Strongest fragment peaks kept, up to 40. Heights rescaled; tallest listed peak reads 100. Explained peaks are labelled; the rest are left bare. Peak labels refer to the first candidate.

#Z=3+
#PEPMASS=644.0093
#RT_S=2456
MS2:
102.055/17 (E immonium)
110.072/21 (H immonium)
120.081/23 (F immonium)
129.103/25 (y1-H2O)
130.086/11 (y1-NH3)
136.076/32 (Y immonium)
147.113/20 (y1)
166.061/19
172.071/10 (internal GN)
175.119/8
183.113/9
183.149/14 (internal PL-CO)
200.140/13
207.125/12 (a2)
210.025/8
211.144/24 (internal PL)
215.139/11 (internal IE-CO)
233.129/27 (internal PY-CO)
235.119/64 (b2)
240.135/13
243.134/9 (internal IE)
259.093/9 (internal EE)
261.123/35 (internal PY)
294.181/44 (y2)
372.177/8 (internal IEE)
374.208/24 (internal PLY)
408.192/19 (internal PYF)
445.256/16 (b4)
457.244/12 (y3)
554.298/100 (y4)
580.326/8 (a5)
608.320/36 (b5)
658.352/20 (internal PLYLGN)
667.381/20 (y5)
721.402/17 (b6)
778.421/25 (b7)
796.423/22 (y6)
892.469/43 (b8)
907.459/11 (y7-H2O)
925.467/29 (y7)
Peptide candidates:
- PHPLYLGNIEELPYFK | 0.99
Theoretical neutral mass: 1929.0036 Da
Explained intensity: 92%
Backbone bonds with an ion: 13 of 15
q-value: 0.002
Protein: NADH-quinone oxidoreductase subunit F (A1507_10655, A0A177NKZ2)
Location: 84-99
Order taken from the database: P1-H2, P3-L4

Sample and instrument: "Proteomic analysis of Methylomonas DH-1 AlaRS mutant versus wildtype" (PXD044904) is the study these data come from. The sample under study is from Methylomonas sp. Recorded for this sample: strain: DH-1; material: cells; medium: nitrate mineral salts medium with 20% methane. Proteins were cut into peptides with trypsin. The mass spectrometer used was Q Exactive Plus, with HCD as the fragmentation method.